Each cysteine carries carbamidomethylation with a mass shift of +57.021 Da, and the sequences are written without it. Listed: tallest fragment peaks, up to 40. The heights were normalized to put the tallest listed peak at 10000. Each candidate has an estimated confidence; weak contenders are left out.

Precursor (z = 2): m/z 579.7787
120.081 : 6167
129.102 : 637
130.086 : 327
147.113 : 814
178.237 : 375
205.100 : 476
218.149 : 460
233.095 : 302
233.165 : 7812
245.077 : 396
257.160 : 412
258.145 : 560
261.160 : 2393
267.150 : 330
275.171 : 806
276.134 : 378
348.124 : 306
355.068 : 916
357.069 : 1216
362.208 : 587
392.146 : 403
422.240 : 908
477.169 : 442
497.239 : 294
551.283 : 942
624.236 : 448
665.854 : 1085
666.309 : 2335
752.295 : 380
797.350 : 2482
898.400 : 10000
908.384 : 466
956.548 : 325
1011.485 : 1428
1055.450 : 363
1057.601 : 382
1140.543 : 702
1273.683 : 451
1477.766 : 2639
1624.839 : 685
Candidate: FLTMDEFQK
How sure: 99%
Modified residues: none
Chemical formula: C53H79N11O16S
Monoisotopic mass: 1157.5427 Da
Mass error: +0.1 ppm
Explained intensity: 79%
Protein's organism: Trichoplusia ni
Order taken from the database: none
Fragment ions:
120.081 : 6167 immonium F
129.102 : 637 y1-H2O
130.086 : 327 y1-NH3
147.113 : 814 y1
178.237 : 375 unknown
205.100 : 476 internal-TM-CO
218.149 : 460 unknown
233.095 : 302 internal-TM
233.165 : 7812 a2
245.077 : 396 internal-DE
257.160 : 412 y2-H2O
258.145 : 560 y2-NH3
261.160 : 2393 b2
267.150 : 330 unknown
275.171 : 806 y2
276.134 : 378 internal-FQ
348.124 : 306 internal-TMD
355.068 : 916 unknown
357.069 : 1216 unknown
362.208 : 587 b3
392.146 : 403 internal-DEF
422.240 : 908 y3
477.169 : 442 internal-TMDE
497.239 : 294 y8-H2O++
551.283 : 942 y4
624.236 : 448 unknown
665.854 : 1085 unknown
666.309 : 2335 y5
752.295 : 380 unknown
797.350 : 2482 y6
898.400 : 10000 y7
908.384 : 466 unknown
956.548 : 325 unknown
1011.485 : 1428 y8
1055.450 : 363 unknown
1057.601 : 382 unknown
1140.543 : 702 unknown
1273.683 : 451 unknown
1477.766 : 2639 unknown
1624.839 : 685 unknown

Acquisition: The study covers Spodoptera frugiperda and Trichoplusia ni. Recorded for this sample: strain: High Five; material: cells; extract: tryptic peptides, high pH reversed-phase prefractionated; method: MaxQuant Andromeda peak list, HCD FTMS. Digestion of the proteins employed trypsin. These are deconvoluted peaks, so an ion of higher charge, the precursor included, can appear at its 1+ m/z.